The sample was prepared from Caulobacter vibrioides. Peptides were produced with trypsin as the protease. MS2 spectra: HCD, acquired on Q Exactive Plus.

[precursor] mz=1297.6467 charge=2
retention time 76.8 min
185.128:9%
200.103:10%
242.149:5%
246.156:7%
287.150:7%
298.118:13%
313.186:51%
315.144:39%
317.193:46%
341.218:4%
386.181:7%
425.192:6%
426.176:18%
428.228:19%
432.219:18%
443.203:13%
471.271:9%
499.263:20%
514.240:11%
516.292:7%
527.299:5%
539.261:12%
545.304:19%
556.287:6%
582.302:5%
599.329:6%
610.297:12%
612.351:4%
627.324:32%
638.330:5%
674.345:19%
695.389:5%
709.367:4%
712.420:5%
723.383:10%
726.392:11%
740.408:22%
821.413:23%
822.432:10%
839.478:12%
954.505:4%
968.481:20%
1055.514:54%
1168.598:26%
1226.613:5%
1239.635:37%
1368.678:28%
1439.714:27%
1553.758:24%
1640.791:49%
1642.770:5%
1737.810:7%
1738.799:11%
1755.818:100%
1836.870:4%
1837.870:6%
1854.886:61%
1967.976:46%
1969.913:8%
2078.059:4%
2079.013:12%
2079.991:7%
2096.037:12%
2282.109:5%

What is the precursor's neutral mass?
The expression (m/z − 1.00728) × 2 evaluates to 2593.279 Da.

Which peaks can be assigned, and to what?
246.16: y_2
317.19: y_3
432.22: y_4
545.30: y_5
674.35: y_6
821.41: y_7
968.48: y_8
1055.51: y_9
1168.60: y_10
1239.64: y_11
1368.68: y_12
1439.71: y_13
1553.76: y_14
1640.79: y_15
1755.82: y_16
1854.89: y_17
1967.98: y_18
2096.04: y_19
2282.11: y_20
185.13: b_2
313.19: b_3
499.26: b_4
627.32: b_5
740.41: b_6
839.48: b_7
954.51: b_8
1226.61: b_11
1737.81: y_16-H2O
1738.80: y_16-NH3
1836.87: y_17-H2O
1837.87: y_17-NH3
2079.01: y_19-NH3
610.30: b_5-NH3
723.38: b_6-NH3
471.27: a_4
599.33: a_5
200.10: int(AQ)
242.15: int(QL)
287.15: int(QW-CO)
315.14: int(QW)
341.22: int(QLV)
386.18: int(AQW)
428.23: int(WQL)
443.20: int(QWQ)
514.24: int(AQWQ)
527.30: int(WQLV)
556.29: int(QWQL)

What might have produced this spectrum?
IAQWQLVDSNAEALSFFELDAAR
Posterior probability: 99%

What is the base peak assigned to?
The peak at m/z 1755.818 comes from y_16, that is, the last 16 residues (DSNAEALSFFELDAAR), charge 1+.

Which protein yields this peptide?
Soluble lytic murein transglycosylase SdpA (sdpA, A0A0H3C7P1), residues 89 to 111.